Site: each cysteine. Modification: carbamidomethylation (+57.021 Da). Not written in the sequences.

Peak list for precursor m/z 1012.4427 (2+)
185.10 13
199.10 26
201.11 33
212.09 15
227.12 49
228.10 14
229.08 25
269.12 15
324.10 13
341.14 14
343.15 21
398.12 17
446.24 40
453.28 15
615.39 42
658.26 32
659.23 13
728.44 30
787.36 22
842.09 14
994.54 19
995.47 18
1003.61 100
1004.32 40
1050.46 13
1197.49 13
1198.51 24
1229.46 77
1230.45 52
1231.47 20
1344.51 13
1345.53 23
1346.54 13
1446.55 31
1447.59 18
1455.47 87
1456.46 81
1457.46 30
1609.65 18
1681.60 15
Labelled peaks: 185.10 y1; 201.11 a2; 212.09 b2-NH3; 229.08 b2; 343.15 b3; 446.24 y4; 615.39 y11 2+; 658.26 y6; 659.23 y6 M+1; 728.44 y13 2+; 787.36 y7; 1003.61 precursor-H2O 2+; 1229.46 y11; 1230.45 y11 M+1; 1446.55 b13-NH3; 1447.59 b13-NH3 M+1; 1455.47 y13; 1456.46 y13 M+1; 1681.60 y15
Candidate sequences:
1) DLNPEPEPESEEPDGGFR(+10.01) (confident)
PTMs: a heavy SILAC label on R18
Formula: C79[13C]6H124N18[15N]4O35
Share of listed intensity explained: 64%
Source protein: Protein phosphatase 1 regulatory subunit 12C (PPP1R12C, Q9BZL4)
Protein positions: 667-684
Precursor neutral mass: 2022.871 Da
Order not fixed by the main ion series: D1-L2, P4-E5, P6-E7, P8-E11, P13-D14, G15-F17

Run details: Sample from Homo sapiens. Mass spectrometer: Orbitrap Fusion. The fragment scans are low resolution (about ±0.5 m/z).